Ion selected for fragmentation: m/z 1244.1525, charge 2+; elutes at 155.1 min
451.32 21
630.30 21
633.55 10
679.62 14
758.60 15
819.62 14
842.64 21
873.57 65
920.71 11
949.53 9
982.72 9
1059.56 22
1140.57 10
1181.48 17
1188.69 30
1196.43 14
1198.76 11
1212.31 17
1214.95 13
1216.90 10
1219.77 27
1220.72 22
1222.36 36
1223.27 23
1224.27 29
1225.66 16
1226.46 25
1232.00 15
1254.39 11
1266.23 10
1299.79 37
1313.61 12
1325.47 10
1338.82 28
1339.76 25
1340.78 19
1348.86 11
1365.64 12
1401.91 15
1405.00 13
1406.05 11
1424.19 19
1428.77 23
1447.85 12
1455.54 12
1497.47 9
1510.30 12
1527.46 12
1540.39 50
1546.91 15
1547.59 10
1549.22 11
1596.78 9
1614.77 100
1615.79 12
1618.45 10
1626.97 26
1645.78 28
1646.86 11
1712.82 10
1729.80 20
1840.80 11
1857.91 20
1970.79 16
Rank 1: (+229.16)-SSLIQDWETSGLVYLDYIR
Probability correct: 99%
Other possibilities: none
Calculated mass: 2486.2896 Da
Precursor error: +0.3 ppm
Explained intensity: 44%
Protein match: Nuclear pore complex protein Nup98-Nup96 (NUP98, P52948)
Residues: 1680-1698
Species: Homo sapiens
Observed mass: 2486.290 Da
Fragment annotation: 451.32 is y3; 679.62 is y5; 842.64 is y6; 1198.76 is y10; 1299.79 is y11; 1428.77 is y12; 1614.77 is y13; 1729.80 is y14; 1857.91 is y15; 1970.79 is y16; 630.30 is b4; 758.60 is b5; 873.57 is b6; 1059.56 is b7; 1188.69 is b8; 1546.91 is b12; 1645.78 is b13; 1596.78 is y13-H2O; 1712.82 is y14-NH3; 1840.80 is y15-NH3; 1615.79 is y13 isotope; 1646.86 is b13 isotope

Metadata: Organism(s): Homo sapiens. Peptides were produced with trypsin as the protease. Fragment spectra were generated by CID and measured on Orbitrap Fusion Lumos. Fragments were measured at unit resolution, so match them within 0.5 m/z.